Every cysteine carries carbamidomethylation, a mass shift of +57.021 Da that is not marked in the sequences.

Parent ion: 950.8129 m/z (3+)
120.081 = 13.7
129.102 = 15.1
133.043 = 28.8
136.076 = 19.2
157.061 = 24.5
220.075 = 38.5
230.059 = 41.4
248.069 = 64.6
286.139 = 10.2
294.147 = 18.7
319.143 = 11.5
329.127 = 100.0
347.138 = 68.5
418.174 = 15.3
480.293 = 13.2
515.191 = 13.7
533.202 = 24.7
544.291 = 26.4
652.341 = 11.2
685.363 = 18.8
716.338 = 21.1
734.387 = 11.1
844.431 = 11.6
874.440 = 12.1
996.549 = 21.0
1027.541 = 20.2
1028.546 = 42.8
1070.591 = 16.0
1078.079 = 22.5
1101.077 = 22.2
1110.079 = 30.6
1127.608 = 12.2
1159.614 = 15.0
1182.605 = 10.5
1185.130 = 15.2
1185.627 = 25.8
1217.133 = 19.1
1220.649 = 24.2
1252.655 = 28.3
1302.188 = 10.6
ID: CSVADVYPFDRLEIDLLKGDHLM(ox)K [almost certain]
PTMs: oxidation on M23 | Precursor mass error: +2.7 ppm | Share of listed intensity explained: 90% | Bonds covered: 12 of 23 | Protein: Vascular cell adhesion protein 1 (VCAM1, P19320) | Location: 137-160 | Species: Homo sapiens | Observed mass: 2849.417 Da | Residues whose order the peaks leave open: C1-S2, P8-I14, G19-D20, H21-L22, M23-K24
Interpreted peaks: 329.127 (b3-H2O), 347.138 (b3), 248.069 (b2), 1028.546 (y17^2), 230.059 (b2-H2O), 220.075 (a2), 1110.079 (y18^2), 133.043 (a1), 1252.655 (y21^2), 544.291 (y4), 1185.627 (y10), 533.202 (b5), 1220.649 (y21-CH4SO^2), 1078.079 (y18-CH4SO^2), 1101.077 (y18-H2O^2), 716.338 (y6), 996.549 (y17-CH4SO^2), 136.076 (imm. Y), 1217.133 (y20^2), 294.147 (y2), 1070.591 (y9), 418.174 (b4), 1185.130 (y20-CH4SO^2), 129.102 (y1-H2O), 1159.614 (y19^2), 515.191 (b5-H2O), 120.081 (imm. F), 480.293 (y4-CH4SO), 1127.608 (y19-CH4SO^2), 844.431 (y7), 319.143 (a3), 652.341 (y6-CH4SO), 1302.188 (y22^2), 286.139 (VAD internal)

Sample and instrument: Source organism: Homo sapiens. The study characterises the normal human urinary proteome and endogenous peptidome as a reference for biomarker discovery. Urine from six healthy individuals was separated by ultrafiltration into a protein fraction and an endogenous peptide fraction, which were each fractionated and analysed by LC-MS/MS in duplicate injections. Fragmentation = HCD.